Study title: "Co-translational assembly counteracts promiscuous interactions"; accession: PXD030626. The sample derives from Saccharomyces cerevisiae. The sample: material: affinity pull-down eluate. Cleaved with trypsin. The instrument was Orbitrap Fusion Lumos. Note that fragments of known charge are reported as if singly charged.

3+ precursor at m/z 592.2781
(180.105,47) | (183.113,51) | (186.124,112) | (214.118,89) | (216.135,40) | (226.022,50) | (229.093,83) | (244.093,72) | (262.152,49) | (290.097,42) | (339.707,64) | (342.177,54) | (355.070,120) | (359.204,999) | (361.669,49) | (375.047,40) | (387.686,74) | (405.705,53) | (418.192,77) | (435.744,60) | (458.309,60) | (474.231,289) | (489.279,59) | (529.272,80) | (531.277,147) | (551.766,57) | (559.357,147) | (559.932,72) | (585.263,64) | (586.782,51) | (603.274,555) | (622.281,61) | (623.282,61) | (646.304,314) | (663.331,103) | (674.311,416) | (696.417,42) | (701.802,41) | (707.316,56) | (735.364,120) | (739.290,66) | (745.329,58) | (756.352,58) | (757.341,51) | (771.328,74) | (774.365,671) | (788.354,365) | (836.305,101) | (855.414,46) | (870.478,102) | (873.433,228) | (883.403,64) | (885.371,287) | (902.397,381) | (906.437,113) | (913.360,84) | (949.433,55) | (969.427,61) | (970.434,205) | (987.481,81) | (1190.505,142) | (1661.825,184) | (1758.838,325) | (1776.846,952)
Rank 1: KSSDIDQVNNAEDPSR
Conf.: 99%
Alternatives: none found
Molecular formula: C70H115N23O31
Monoisotopic mass: 1773.8129 Da
Precursor mass error: -0.3 ppm
Explained intensity: 59%
Species: Saccharomyces cerevisiae
Order not fixed by the main ion series: K1-S2, S3-D4, S15-R16
Assigned peaks: 180.105 -> y3++, 186.124 -> int. VN-CO, 214.118 -> int. VN, 216.135 -> b2+, 229.093 -> int. NN, 244.093 -> int. DQ, 262.152 -> y2+, 290.097 -> int. SSD, 342.177 -> y3-NH3+, 359.204 -> y3+, 387.686 -> b7++, 418.192 -> b4+, 474.231 -> y4+, 531.277 -> b5+, 585.263 -> y5-H2O+, 586.782 -> b11++, 603.274 -> y5+, 646.304 -> b6+, 674.311 -> y6+, 756.352 -> b7-H2O+, 757.341 -> b14++, 771.328 -> y7-NH3+, 774.365 -> b7+, 788.354 -> y7+, 873.433 -> b8+, 885.371 -> y8-NH3+, 902.397 -> y8+, 987.481 -> b9+